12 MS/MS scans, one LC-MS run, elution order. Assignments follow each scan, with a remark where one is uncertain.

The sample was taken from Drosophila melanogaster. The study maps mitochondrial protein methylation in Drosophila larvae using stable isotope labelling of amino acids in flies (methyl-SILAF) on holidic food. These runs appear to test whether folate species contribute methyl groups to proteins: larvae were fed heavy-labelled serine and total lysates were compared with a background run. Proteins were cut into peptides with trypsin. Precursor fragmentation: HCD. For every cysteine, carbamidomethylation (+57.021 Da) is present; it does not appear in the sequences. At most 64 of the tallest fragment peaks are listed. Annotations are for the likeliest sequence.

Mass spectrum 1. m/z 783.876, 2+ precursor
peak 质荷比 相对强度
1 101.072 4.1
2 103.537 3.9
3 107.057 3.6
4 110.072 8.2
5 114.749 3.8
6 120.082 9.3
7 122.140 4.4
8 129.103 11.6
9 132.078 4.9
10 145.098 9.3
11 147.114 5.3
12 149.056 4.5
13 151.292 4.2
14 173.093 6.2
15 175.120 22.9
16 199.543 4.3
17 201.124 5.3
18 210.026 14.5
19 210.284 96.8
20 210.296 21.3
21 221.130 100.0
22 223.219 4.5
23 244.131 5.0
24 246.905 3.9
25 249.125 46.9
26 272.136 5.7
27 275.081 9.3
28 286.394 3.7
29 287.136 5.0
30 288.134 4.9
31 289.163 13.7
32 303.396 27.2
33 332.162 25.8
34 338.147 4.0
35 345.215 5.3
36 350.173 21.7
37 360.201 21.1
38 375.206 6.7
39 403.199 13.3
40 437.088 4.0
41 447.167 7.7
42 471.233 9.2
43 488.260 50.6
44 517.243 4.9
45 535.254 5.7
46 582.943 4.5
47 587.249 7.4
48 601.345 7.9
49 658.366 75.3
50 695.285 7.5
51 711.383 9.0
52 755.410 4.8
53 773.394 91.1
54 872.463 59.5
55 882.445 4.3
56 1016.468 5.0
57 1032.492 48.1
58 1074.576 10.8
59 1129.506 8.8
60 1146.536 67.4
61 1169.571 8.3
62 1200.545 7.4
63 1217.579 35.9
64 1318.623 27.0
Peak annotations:
221.130	a2
773.394	y7
658.366	y6
1146.536	y10
872.463	y8
488.260	y4
1032.492	y9
249.125	b2
1217.579	y11
1318.623	y12
332.162	b3-H2O
175.120	y1
350.173	b3
360.201	y3
289.163	y2
403.199	b4-H2O
145.098	int TA-CO
275.081	int NC
120.082	imm. F
471.233	y4-NH3
1129.506	y10-NH3
601.345	y5
447.167	int TANC
695.285	b6
1200.545	y11-NH3
173.093	int TA
535.254	b5
272.136	y2-NH3
287.136	int TAN
517.243	b5-H2O
101.072	imm. Q
ID: TFTANCVN(+0.98)GIQANR [99%]
Formula: C64H103N21O23S | Intensity explained: 72% | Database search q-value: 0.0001 | Organism: Drosophila melanogaster | Neutral mass: 1565.737 Da

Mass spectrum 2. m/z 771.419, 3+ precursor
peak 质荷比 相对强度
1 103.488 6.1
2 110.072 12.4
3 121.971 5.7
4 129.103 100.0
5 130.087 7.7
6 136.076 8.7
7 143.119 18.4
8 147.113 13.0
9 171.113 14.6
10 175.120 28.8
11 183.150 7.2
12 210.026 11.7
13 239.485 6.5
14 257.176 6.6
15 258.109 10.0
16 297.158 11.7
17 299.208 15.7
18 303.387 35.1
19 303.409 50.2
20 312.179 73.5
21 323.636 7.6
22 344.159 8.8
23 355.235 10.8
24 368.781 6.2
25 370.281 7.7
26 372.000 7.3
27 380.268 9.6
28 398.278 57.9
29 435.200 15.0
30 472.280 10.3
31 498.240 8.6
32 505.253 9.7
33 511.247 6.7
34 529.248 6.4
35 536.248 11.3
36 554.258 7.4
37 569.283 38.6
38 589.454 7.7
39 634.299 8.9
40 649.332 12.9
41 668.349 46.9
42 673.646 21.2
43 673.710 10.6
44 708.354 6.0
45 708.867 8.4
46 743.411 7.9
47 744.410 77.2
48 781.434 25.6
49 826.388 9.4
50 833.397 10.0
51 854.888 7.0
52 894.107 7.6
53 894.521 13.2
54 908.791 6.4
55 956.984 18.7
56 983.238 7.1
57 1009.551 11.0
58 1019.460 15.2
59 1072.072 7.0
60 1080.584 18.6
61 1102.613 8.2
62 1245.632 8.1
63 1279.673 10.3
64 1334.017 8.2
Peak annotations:
312.179	y2
398.278	b4
668.349	y6
569.283	y5
175.120	y1
781.434	y7
956.984	y18²⁺
1080.584	y10
143.119	a2
299.208	b3
171.113	b2
894.521	y8
110.072	imm. H
297.158	int PQA
1009.551	y9
355.235	int LVAA
1279.673	y12
258.109	int AAD
505.253	int PQAHA
380.268	b4-H2O
634.299	int PQAHAE
498.240	y4
708.867	b14²⁺
1102.613	b11
370.281	a4
ID: AVKVPQAHAEAQADLLVAADHR at M+2 [99%]
Formula: C100H164N32O31 | Intensity explained: 46% | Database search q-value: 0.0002 | Neutral mass: 2311.235 Da (M+2 peak)

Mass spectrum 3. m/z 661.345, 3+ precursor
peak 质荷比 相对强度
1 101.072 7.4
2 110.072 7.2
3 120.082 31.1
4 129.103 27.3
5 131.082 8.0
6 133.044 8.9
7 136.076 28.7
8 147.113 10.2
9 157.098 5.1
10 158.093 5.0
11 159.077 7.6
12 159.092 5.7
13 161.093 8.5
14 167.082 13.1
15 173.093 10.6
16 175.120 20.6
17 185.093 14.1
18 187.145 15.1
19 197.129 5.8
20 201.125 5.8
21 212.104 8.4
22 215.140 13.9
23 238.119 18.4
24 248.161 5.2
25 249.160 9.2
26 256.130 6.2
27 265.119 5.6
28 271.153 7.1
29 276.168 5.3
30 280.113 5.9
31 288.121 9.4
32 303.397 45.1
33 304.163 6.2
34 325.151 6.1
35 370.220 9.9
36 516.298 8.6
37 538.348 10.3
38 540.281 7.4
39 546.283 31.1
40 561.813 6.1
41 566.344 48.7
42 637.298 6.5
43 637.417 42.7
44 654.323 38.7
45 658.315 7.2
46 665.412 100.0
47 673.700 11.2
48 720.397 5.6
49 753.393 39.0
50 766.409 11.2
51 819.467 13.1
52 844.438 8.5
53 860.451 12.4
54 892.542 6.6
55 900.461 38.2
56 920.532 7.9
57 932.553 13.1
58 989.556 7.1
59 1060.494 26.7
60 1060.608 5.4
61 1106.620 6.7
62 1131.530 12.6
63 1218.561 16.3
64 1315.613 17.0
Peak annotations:
665.412	b6
566.344	b5
637.417	a6
753.393	y6
654.323	y5
900.461	y7
120.082	imm. F
136.076	imm. Y
1060.494	y8
175.120	y1
238.119	int PSA-H2O
1315.613	y11
1218.561	y10
185.093	int PS
167.082	int PS-H2O
1131.530	y9
538.348	a5
370.220	b3
133.044	imm. C(cam)
131.082	int SA-CO
920.532	b9
159.077	int SA
540.281	y4
658.315	y11²⁺
271.153	b2
892.542	a9
637.298	y5-NH3
256.130	int PSA
197.129	int VP
265.119	int TY
276.168	y2
157.098	int PS-CO
158.093	y1-NH3
ID: NRVPVVPSACFVNTYTR at M+2 [99%]
Formula: C87H138N26O25S | Intensity explained: 64% | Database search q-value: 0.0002 | Organism: Drosophila melanogaster | Neutral mass: 1981.013 Da (M+2 peak)

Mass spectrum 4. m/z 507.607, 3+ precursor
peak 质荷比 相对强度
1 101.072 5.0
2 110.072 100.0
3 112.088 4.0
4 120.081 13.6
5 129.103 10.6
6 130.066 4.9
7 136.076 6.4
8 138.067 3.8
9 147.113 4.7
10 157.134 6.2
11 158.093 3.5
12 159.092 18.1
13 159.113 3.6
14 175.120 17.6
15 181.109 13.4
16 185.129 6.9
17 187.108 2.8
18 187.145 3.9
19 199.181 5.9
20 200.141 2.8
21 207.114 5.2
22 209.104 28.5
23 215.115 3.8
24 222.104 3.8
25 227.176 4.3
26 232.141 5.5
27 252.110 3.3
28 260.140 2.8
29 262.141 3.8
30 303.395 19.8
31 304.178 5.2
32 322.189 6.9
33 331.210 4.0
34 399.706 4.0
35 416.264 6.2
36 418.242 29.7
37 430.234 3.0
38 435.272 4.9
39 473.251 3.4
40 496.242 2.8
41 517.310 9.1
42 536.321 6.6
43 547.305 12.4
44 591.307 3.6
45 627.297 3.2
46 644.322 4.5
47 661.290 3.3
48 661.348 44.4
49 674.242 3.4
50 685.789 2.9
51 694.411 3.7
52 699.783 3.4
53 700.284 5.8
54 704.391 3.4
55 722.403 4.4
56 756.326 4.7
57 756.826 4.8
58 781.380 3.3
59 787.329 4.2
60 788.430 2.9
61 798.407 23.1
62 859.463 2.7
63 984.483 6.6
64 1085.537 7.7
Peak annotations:
110.072	imm. H
661.348	y5
209.104	b2
798.407	y6
159.092	imm. W
175.120	y1
181.109	a2
547.305	y4
1085.537	y8
322.189	b3
185.129	int AL
536.321	b5
984.483	y7
157.134	int AL-CO
416.264	y3
199.181	int LL-CO
304.178	b3-H2O
101.072	imm. Q
435.272	b4
644.322	y5-NH3
722.403	b6
227.176	int LL
399.706	y6²⁺
112.088	imm. R-NH3
694.411	a6
591.307	y9-NH3²⁺
158.093	y1-NH3
704.391	b6-H2O
781.380	y6-NH3
252.110	int HN
430.234	b7²⁺
859.463	b7
ID: HALLTWHNMLQR at M+1 [99%]
Formula: C68H106N22O16S | Intensity explained: 66% | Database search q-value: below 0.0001 | Organism: Drosophila melanogaster | Neutral mass: 1519.799 Da (M+1 peak)

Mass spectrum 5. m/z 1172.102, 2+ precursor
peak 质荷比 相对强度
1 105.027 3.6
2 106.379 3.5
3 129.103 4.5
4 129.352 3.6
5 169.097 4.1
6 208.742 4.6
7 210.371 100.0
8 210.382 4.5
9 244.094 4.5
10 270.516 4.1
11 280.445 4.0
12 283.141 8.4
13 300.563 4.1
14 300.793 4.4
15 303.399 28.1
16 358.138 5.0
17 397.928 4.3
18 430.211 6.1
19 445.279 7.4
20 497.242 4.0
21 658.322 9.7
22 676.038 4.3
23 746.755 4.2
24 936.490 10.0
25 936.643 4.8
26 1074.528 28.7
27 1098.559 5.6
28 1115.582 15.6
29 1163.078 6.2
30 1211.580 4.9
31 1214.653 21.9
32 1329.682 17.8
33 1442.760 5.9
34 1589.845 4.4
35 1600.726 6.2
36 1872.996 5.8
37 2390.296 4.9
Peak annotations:
1214.653	y12
1329.682	y13
1115.582	y11
936.490	y18²⁺
658.322	int PANFLD
283.141	int PAN
445.279	y4
1163.078	p-NH3²⁺
430.211	int PANF
1442.760	y14
1098.559	b22²⁺
358.138	int NGGE
244.094	int GGE
129.103	y1-H2O
1589.845	y15
ID: LNGGEPANFLDVGGGVREDQVAK at M+1 [75%]; else LN(+0.98)GGEPANFLDVGGGVREDQVAK [10%]
The 1 Da shift has two readings: isotope or deamidation.
Neutral mass: 2342.189 Da (M+1 peak)

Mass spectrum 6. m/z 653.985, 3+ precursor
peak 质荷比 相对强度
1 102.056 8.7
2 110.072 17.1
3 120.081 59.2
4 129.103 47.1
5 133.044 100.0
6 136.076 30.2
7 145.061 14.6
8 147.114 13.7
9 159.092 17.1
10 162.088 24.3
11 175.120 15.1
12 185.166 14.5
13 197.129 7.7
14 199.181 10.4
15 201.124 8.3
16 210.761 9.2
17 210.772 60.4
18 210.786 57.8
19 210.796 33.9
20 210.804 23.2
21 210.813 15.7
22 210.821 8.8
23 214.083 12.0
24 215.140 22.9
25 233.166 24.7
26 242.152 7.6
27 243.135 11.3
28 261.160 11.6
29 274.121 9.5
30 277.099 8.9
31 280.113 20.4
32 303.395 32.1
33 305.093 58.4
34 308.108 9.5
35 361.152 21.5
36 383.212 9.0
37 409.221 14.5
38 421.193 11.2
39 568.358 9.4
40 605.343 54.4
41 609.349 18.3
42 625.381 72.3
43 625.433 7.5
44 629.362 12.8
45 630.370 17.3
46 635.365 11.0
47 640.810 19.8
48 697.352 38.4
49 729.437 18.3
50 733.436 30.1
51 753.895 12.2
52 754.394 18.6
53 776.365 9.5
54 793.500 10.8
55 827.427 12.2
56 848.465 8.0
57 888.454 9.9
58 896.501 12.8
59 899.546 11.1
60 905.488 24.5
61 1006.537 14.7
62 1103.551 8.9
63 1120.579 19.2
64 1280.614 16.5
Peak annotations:
133.044	imm. C(cam)
120.081	imm. F
305.093	b3
605.343	y5
697.352	y12²⁺
733.436	y6
905.488	y8
640.810	y11²⁺
1120.579	y10
754.394	y13²⁺ 13C
1280.614	y11
175.120	y1
1006.537	y9
145.061	b2
409.221	y3
827.427	y14²⁺
753.895	y13²⁺
421.193	int CFL
888.454	y8-NH3
1103.551	y10-NH3
277.099	a3
848.465	y7
ID: SGCFLLCNTGDKPVFSR at M+2 [99%]
Formula: C84H132N24O26S2 | Intensity explained: 41% | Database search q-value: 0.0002 | Organism: Drosophila melanogaster | Neutral mass: 1958.933 Da (M+2 peak)

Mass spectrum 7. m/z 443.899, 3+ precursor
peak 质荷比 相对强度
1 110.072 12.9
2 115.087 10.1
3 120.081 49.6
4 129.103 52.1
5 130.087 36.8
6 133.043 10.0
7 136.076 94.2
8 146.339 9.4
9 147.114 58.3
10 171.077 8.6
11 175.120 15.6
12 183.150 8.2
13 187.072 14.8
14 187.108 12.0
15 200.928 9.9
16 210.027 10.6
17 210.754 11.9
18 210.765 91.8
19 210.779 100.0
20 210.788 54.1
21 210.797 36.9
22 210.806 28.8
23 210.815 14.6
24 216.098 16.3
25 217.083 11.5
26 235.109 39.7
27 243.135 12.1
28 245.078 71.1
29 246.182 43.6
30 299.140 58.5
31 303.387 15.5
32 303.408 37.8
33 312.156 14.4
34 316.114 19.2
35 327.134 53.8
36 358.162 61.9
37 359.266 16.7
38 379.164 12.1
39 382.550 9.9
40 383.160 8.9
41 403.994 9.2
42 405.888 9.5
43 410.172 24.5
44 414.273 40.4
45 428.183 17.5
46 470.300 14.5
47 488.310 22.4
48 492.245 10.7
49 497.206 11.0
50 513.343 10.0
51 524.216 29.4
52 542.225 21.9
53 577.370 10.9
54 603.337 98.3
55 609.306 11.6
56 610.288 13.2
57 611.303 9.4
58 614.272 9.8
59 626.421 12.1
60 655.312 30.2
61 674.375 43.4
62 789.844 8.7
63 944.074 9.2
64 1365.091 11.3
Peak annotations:
603.337	y5
136.076	imm. Y
358.162	int DEL
299.140	a2
147.114	y1
327.134	b2
129.103	y1-H2O
246.182	y2
674.375	y6
130.087	y1-NH3
655.312	b5
524.216	b4-H2O
410.172	b3-H2O
488.310	y4
542.225	b4
316.114	int ADE
428.183	b3
359.266	y3
470.300	y4-H2O
379.164	int YTN
492.245	int YTNL
ID: YYTNLADELVK at M+1 [99%]
Formula: C61H93N13O20 | Intensity explained: 47% | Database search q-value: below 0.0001 | Neutral mass: 1328.675 Da (M+1 peak)

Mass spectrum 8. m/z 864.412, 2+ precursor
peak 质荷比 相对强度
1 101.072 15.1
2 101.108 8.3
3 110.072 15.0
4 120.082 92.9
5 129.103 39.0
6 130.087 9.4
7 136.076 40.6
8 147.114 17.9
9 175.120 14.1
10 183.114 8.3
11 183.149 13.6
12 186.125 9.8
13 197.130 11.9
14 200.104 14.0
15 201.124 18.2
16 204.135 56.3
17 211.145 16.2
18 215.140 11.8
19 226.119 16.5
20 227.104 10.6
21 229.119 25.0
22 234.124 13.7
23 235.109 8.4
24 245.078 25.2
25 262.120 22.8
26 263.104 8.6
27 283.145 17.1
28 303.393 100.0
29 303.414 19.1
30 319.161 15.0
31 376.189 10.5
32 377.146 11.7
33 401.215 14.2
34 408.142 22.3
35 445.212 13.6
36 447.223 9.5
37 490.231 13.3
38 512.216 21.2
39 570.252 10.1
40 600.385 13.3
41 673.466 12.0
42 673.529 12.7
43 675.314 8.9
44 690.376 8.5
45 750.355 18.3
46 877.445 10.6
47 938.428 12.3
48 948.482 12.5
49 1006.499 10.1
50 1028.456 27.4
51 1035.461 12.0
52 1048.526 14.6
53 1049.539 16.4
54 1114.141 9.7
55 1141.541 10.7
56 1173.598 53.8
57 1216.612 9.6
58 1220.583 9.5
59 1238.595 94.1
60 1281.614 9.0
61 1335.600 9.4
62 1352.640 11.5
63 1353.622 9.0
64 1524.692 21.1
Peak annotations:
1238.595	y12
120.082	imm. F
204.135	y2
129.103	y1-H2O
1028.456	y10
229.119	b2
1524.692	b14
750.355	y14²⁺
201.124	a2
147.114	y1
319.161	y3
490.231	b4
938.428	b8
377.146	int DFN
1352.640	y13
1141.541	y11
376.189	b3
186.125	y2-H2O
447.223	y5
1220.583	y12-H2O
130.087	y1-NH3
1335.600	y13-NH3
1281.614	b11
101.108	imm. K
ID: LDFNPLTDELTGADGK with a sodium ion in place of a proton (+21.982 Da); the site is not settled [90%]
Organism: Drosophila melanogaster | Neutral mass: 1726.809 Da

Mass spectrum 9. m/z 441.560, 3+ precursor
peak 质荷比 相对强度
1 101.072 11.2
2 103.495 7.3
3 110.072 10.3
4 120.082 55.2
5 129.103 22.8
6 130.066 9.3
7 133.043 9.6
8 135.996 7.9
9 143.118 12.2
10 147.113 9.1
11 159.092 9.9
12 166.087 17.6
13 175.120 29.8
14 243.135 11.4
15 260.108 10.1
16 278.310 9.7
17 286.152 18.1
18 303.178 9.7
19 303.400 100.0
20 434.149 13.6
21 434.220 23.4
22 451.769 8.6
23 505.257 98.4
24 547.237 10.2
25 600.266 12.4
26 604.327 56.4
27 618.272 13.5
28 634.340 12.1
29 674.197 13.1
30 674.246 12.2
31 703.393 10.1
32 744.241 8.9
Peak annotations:
505.257	y4
604.327	y5
175.120	y1
434.220	y3
286.152	y2-NH3
434.149	b3
618.272	b5
600.266	b5-H2O
101.072	imm. Q
547.237	b4
260.108	int MQ
703.393	y6
159.092	imm. W
303.178	y2
133.043	a1
ID: CSWLAVVAMQR at M+2 [99%]
Formula: C57H93N17O15S2 | Intensity explained: 51% | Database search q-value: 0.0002 | Organism: Drosophila melanogaster | Neutral mass: 1321.658 Da (M+2 peak)

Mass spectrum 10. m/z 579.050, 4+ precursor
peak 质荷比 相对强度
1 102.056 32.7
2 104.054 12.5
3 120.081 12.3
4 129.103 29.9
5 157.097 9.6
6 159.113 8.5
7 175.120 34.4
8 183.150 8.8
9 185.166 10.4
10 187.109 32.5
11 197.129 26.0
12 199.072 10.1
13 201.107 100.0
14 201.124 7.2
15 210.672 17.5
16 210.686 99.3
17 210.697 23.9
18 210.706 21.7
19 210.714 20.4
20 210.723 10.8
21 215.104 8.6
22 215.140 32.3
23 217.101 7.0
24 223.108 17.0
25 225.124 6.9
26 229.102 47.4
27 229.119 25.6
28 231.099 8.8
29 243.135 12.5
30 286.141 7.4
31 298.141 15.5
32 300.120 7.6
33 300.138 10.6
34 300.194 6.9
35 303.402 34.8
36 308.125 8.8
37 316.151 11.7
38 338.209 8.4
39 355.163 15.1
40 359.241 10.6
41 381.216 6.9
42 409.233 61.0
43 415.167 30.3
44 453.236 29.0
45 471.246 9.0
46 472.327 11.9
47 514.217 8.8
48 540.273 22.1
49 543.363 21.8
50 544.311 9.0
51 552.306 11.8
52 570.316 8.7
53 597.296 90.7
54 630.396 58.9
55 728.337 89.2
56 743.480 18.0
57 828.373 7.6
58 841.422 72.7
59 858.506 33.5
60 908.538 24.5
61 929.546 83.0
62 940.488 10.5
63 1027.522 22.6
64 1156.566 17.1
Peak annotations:
597.296	y5
728.337	y6
841.422	y7
409.233	y3
175.120	y1
102.056	a1
215.140	a2
453.236	b4-H2O
1027.522	y9
540.273	y4
1156.566	y10
298.141	int VES-H2O
243.135	b2
104.054	imm. M
552.306	b5-H2O
316.151	int VES
940.488	y8
471.246	b4
570.316	b5
338.209	b3-H2O
286.141	int GVE
300.194	int SVI
225.124	b2-H2O
ID: EIIDVSTELGVESVIMGMPHR at M+1 [99%]
Formula: C99H166N26O33S2 | Intensity explained: 39% | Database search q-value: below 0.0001 | Organism: Drosophila melanogaster | Neutral mass: 2312.171 Da (M+1 peak)

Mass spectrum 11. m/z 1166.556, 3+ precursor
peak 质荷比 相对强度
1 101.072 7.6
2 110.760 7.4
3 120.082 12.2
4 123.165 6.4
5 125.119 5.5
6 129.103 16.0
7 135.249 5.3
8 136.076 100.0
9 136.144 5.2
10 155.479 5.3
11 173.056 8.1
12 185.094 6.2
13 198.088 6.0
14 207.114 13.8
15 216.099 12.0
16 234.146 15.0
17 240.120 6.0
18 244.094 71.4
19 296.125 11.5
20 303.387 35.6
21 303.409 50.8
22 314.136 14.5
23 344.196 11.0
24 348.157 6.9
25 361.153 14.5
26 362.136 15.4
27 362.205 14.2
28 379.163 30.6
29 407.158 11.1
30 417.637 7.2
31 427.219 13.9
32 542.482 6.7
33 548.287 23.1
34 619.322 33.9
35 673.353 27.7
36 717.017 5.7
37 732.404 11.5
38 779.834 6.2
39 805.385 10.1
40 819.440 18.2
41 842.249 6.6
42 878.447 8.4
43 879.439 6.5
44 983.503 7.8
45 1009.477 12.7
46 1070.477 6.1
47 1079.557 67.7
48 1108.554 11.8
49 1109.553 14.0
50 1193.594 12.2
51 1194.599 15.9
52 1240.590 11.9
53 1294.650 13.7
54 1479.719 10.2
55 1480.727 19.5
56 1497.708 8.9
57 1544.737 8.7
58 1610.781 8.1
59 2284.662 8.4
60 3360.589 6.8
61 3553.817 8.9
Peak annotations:
136.076	imm. Y
244.094	b3
1079.557	y9
619.322	y5
379.163	a4
548.287	y4
1480.727	y13 13C
819.440	y7
129.103	y1-H2O
1194.599	y10 13C
234.146	y2
314.136	int PSE
362.205	y3
427.219	int PSEI
1294.650	y11
1193.594	y10
216.099	a3
296.125	int PSE-H2O
732.404	y6
407.158	b4
344.196	y3-H2O
1479.719	y13
173.056	b2
101.072	imm. Q
348.157	int YPS
185.094	int PS
ID: GDAYPSEIGASVHMVMQELGQTNPYSLAWQSK at M+3 [80%]; else GDAYPSEIGASVHMVMQELGQ(+0.98)TNPYSLAWQSK at M+2 [5%]
The 1 Da shift has two readings: isotope or deamidation.
Organism: Drosophila melanogaster | Neutral mass: 3496.646 Da (M+3 peak)

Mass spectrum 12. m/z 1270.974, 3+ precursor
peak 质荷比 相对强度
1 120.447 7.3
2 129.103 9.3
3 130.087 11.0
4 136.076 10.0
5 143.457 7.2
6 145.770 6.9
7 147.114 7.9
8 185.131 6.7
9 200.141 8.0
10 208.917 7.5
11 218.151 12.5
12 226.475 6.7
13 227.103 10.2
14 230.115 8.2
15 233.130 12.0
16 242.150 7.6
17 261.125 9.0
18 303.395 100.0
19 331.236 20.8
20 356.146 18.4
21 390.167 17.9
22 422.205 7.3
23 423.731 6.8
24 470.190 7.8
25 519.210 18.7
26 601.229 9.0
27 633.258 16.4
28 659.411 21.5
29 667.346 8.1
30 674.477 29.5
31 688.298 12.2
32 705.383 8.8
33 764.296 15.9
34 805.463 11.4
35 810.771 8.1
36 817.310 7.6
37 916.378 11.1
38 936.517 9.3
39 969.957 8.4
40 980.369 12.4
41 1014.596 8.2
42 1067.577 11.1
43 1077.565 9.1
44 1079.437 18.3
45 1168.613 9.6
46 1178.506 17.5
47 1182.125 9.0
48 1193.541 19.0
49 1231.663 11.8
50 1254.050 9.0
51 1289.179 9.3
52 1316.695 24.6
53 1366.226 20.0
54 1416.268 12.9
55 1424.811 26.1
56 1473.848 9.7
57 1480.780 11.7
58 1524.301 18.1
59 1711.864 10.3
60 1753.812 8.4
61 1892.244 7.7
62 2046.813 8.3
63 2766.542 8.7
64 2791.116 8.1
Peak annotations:
1424.811	y13
1316.695	y23²⁺
659.411	y6
331.236	y3
1366.226	y24²⁺
1193.541	b20²⁺
519.210	b4
356.146	int PEE
1079.437	b9
390.167	b3
1178.506	b10
633.258	b5
764.296	b6
218.151	y2
980.369	b8
233.130	a2
1067.577	y18²⁺
130.087	y1-NH3
227.103	int PE
136.076	imm. Y
129.103	y1-H2O
936.517	y16²⁺
261.125	b2
601.229	int PEENM
230.115	int TQ
1014.596	y9
667.346	int PEALQQ
200.141	y2-H2O
147.114	y1
470.190	int PEEN
242.150	int LQ
185.131	int AL
ID: YPEENMSEVVGNVLDFDRYQPEALQQVTQVLAK at M+1 [95%]
Formula: C168H261N43O56S | Intensity explained: 51% | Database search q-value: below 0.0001 | Neutral mass: 3809.900 Da (M+1 peak)